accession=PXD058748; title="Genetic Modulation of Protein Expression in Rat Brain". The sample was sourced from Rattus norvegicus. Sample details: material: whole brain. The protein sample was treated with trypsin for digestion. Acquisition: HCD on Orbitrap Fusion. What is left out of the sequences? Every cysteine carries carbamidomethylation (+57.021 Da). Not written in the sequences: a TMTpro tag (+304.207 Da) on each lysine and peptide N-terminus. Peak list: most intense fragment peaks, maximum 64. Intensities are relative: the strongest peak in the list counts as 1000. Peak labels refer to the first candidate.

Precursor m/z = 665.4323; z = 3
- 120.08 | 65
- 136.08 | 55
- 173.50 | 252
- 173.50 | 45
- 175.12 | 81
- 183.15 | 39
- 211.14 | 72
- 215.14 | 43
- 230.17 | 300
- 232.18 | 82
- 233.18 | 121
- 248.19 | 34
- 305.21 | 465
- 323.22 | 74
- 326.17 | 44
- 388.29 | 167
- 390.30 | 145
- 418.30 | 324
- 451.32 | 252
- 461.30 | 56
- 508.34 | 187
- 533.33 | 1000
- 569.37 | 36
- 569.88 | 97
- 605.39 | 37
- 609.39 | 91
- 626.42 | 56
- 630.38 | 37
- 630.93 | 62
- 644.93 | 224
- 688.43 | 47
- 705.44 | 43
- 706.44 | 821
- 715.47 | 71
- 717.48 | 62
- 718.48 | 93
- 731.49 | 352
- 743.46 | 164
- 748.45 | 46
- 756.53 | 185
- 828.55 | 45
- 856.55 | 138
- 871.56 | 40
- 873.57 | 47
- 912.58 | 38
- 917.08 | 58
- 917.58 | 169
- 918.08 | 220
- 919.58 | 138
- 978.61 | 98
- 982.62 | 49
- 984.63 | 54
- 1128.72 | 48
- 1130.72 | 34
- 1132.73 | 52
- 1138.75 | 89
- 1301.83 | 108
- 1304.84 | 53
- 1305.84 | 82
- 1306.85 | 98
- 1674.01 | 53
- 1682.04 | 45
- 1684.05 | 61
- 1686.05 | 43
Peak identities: 451.32 y1 +K, 508.34 y2 +G, 609.39 y3 +T, 706.44 y4 +P, 1138.75 y5 +K, 569.88 y5++, 626.42 y6++ +I, 731.49 y8++ +PL, 418.30 b1 +L, 533.33 b2 +D, 630.38 b3 +P, 743.46 b4 +L, 856.55 b5 +I, 644.93 b6++ +K, 688.43 y4-H2O, 390.30 a1, 715.47 a4, 828.55 a5, 183.15 internal PL-CO, 211.14 internal PL, 326.17 internal DPL, 756.53 internal PLIK, 305.21 cleaved tag
Match: LDPLIKPTGK, 99%
Modifications: only the fixed ones | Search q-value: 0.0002 | Precursor neutral mass: 1993.275 Da | Stretches of unproven order: none